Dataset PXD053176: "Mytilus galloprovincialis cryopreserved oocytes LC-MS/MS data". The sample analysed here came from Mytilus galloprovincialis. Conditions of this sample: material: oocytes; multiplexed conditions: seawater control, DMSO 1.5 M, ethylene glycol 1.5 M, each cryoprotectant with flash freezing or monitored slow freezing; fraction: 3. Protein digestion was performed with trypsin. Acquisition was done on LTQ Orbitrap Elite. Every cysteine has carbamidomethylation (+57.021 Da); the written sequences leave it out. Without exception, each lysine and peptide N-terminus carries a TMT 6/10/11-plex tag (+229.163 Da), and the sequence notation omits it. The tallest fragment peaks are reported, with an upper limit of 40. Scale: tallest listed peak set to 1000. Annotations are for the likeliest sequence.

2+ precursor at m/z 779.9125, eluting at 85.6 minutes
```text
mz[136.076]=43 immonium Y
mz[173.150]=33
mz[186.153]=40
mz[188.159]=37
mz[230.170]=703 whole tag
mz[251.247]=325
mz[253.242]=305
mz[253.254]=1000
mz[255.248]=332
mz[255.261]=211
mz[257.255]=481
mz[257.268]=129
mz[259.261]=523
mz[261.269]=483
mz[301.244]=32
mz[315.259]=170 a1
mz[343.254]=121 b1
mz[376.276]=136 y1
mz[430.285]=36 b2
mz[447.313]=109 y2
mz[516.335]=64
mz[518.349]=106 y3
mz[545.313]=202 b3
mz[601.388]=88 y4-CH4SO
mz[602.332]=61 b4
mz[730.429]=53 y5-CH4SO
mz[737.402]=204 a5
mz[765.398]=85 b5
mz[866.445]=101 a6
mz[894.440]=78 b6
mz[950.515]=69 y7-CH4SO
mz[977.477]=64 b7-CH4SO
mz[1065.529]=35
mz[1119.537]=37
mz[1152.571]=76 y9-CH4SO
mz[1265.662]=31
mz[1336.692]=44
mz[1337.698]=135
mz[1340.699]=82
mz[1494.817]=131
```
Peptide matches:
1. ISDGYEM(+15.99)AAK (0.99)
Mods: oxidation on M7 | Molecular formula: C62[13C]8H113N13[15N]2O22S | Precursor mass error: -0.6 ppm | Share of listed intensity explained: 36% | Bond coverage: 9 of 9 | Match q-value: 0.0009 | Source protein: T-complex protein 1 subunit epsilon (MGAL_10B076912, A0A8B6BGH3) | Order not fixed by the main ion series: none